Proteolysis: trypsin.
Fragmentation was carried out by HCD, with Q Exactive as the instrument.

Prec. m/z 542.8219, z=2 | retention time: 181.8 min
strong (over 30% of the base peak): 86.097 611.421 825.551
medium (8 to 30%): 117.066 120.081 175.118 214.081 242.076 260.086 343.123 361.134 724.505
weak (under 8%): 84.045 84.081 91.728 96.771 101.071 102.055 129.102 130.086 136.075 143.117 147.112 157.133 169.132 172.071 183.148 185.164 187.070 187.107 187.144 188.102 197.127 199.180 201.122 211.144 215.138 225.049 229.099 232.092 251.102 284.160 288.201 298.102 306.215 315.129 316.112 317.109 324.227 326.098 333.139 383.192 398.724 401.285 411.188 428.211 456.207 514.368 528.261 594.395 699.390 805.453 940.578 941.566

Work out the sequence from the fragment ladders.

From precursor m/z 542.8219 and charge 2+, the neutral mass comes to 1083.629 Da.

y series (read from the C-terminus; start 19.018, water plus a proton):
y1 175.118: +156.100 = R
y2 288.201: +113.083 = L/I
y3 401.285: +113.084 = L/I
y4 514.368: +113.083 = L/I
y5 611.421: +97.053 = P
y6 724.505: +113.084 = L/I
y7 825.551: +101.046 = T
y8 940.578: +115.027 = D
Spacing between the final y ion and MH+: 144.06 = S with the terminal +57.02

Reading the b ions from the N-terminus, with a proton (1.007) as the start:
b(n) 260.086: +259.079 = an open gap
b(n) 361.134: +101.048 = T

The peptide matched here is (+57.02)-SDTLPLLLR; its mass is calculated as 1083.629 Da. The mass differences alone cannot distinguish L from I.

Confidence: 85%
Assigned peaks:
mz,ion
86.10,immonium L/I
117.07,a1
175.12,y1
183.15,internal LP-CO
187.14,internal TL-CO
197.13,internal TL-H2O
211.14,internal LP
215.14,internal TL
232.09,a2
242.08,b2-H2O
260.09,b2
288.20,y2
306.22,y5++
324.23,internal LPL
333.14,a3
343.12,b3-H2O
361.13,b3
401.29,y3
456.21,b4-H2O
514.37,y4
594.40,y5-NH3
611.42,y5
724.51,y6
825.55,y7
940.58,y8